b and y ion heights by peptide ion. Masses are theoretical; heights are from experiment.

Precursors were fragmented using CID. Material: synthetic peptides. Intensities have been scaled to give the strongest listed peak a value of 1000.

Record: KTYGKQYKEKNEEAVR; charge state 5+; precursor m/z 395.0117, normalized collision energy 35
[173.116,51] [y3(2+)] [175.119,150] [y1] [197.110,1] [b3(2+)] [230.150,3] [b2] [274.187,450] [y2]
[289.668,2] [b5(2+)] [290.489,3] [b7(3+)] [302.158,12] [y5(2+)] [325.502,6] [y8(3+)] [333.187,23] [b8(3+)]
[345.224,1000] [y3] [353.698,11] [b6(2+)] [368.200,13] [y9(3+)] [376.201,58] [b9(3+)] [418.900,34] [b10(3+)]
[422.554,26] [y10(3+)] [423.227,88] [y7(2+)] [435.229,73] [b7(2+)] [450.235,104] [b4] [465.241,95] [y11(3+)]
[474.267,186] [y4] [487.749,165] [y8(2+)] [499.277,21] [b8(2+)] [499.928,63] [b12(3+)] [507.939,39] [y12(3+)]
[526.946,256] [y13(3+)] [542.942,21] [b13(3+)] [551.796,20] [y9(2+)] [563.798,21] [b9(2+)] [566.621,10] [b14(3+)]
[578.330,16] [b5] [581.300,41] [y14(3+)] [599.644,5] [b15(3+)] [603.310,40] [y5] [627.846,3] [b10(2+)]
[633.328,7] [y10(2+)] [697.357,13] [y11(2+)] [706.388,1] [b6] [717.353,17] [y6] [869.452,8] [b7]
[871.447,1] [y14(2+)] [997.547,1] [b8]

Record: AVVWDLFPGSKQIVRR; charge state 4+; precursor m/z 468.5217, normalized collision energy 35
[144.101,48] [y3(3+)] [166.114,3] [y2(2+)] [171.113,1000] [b2] [175.119,59] [y1] [224.482,12] [y5(3+)]
[267.180,20] [y6(3+)] [270.181,592] [b3] [272.190,19] [y4(2+)] [296.191,14] [y7(3+)] [315.198,15] [y8(3+)]
[331.220,37] [y2] [336.219,21] [y5(2+)] [347.549,446] [y9(3+)] [400.267,21] [y6(2+)] [430.288,51] [y3]
[434.266,502] [y11(3+)] [456.261,231] [b4] [472.609,241] [y12(3+)] [520.820,740] [y9(2+)] [543.373,16] [y4]
[567.658,495] [y14(3+)] [571.287,92] [b5] [594.354,447] [y10(2+)] [600.681,291] [y15(3+)] [600.824,291] [b11(2+)]
[650.896,248] [y11(2+)] [671.431,6] [y5] [684.372,130] [b6] [708.410,799] [y12(2+)] [721.396,2] [b13(2+)]
[799.526,4] [y6] [801.449,67] [y13(2+)] [831.440,33] [b7] [943.580,2] [y8]

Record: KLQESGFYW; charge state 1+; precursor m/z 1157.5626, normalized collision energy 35
[368.160,13] [y2] [370.245,16] [b3] [499.287,51] [b4] [515.229,15] [y3] [572.250,4] [y4]
[586.320,42] [b5] [643.341,53] [b6] [659.282,23] [y5] [788.325,23] [y6] [790.409,400] [b7]
[916.384,52] [y7] [953.473,1000] [b8] [1029.468,45] [y8]

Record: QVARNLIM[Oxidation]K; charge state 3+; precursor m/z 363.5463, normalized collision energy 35
[147.113,83] [y1] [147.578,83] [y2(2+)] [228.134,50] [b2] [228.140,50] [b4(2+)] [260.662,32] [y4(2+)]
[285.161,9] [b5(2+)] [299.171,9] [b3] [317.683,16] [y5(2+)] [341.703,22] [b6(2+)] [395.734,161] [y6(2+)]
[398.245,22] [b7(2+)] [407.232,605] [y3] [431.252,1000] [y7(2+)] [455.272,28] [b4] [471.763,747] [b8(2+)]
[480.787,74] [y8(2+)] [520.316,31] [y4] [569.315,6] [b5] [634.359,28] [y5] [682.399,2] [b6]
[795.484,2] [b7] [861.497,1] [y7]

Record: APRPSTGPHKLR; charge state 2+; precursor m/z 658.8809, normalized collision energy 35
[288.203,19] [y2] [325.198,166] [b3] [382.706,29] [b8(2+)] [416.298,31] [y3] [422.251,47] [b4]
[451.236,87] [b9(2+)] [496.785,132] [y9(2+)] [509.283,23] [b5] [515.283,383] [b10(2+)] [553.357,15] [y4]
[571.825,289] [b11(2+)] [574.836,480] [y10(2+)] [610.331,519] [b6] [623.362,91] [y11(2+)] [650.410,775] [y5]
[667.352,44] [b7] [707.431,55] [y6] [808.479,73] [y7] [895.511,17] [y8] [901.464,170] [b9]
[992.564,1000] [y9] [1029.559,49] [b10] [1142.643,211] [b11]

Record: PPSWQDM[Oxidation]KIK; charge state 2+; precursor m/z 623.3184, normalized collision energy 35
[195.113,45] [b2] [260.197,83] [y2] [282.145,40] [b3] [388.292,46] [y3] [468.224,60] [b4]
[482.750,48] [y7(2+)] [493.724,98] [b8(2+)] [526.266,244] [y8(2+)] [535.327,532] [y4] [550.266,778] [b9(2+)]
[574.792,1000] [y9(2+)] [596.283,318] [b5] [650.354,82] [y5] [711.310,874] [b6] [778.413,71] [y6]
[858.345,106] [b7] [964.492,35] [y7] [986.440,329] [b8] [1051.524,115] [y8] [1099.524,216] [b9]
[1148.577,103] [y9]

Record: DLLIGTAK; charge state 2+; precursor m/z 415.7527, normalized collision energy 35
[147.113,4] [y1] [218.150,10] [y2] [229.118,468] [b2] [301.697,16] [y6(2+)] [319.198,13] [y3]
[342.202,365] [b3] [358.239,47] [y7(2+)] [376.219,289] [y4] [455.286,167] [b4] [489.303,568] [y5]
[512.308,12] [b5] [602.387,1000] [y6] [613.356,6] [b6] [684.393,5] [b7] [715.471,1] [y7]

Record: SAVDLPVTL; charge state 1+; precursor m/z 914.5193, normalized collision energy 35
[332.218,3] [y3] [373.172,5] [b4] [429.271,1000] [y4] [486.256,133] [b5] [542.355,68] [y5]
[583.309,41] [b6] [657.382,46] [y6] [682.377,288] [b7] [756.450,21] [y7] [783.425,503] [b8]
[827.487,4] [y8]

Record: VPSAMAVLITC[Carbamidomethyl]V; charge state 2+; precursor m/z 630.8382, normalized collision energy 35
[197.128,2] [b2] [278.117,78] [y2] [284.160,20] [b3] [355.198,15] [b4] [379.165,633] [y3]
[486.238,28] [b5] [492.249,178] [y4] [557.275,114] [b6] [605.333,723] [y5] [656.344,666] [b7]
[704.401,37] [y6] [769.428,189] [b8] [775.438,19] [y7] [882.512,1000] [b9] [906.479,13] [y8]
[977.516,6] [y9] [983.559,82] [b10] [1143.590,22] [b11] [1161.601,2] [y11]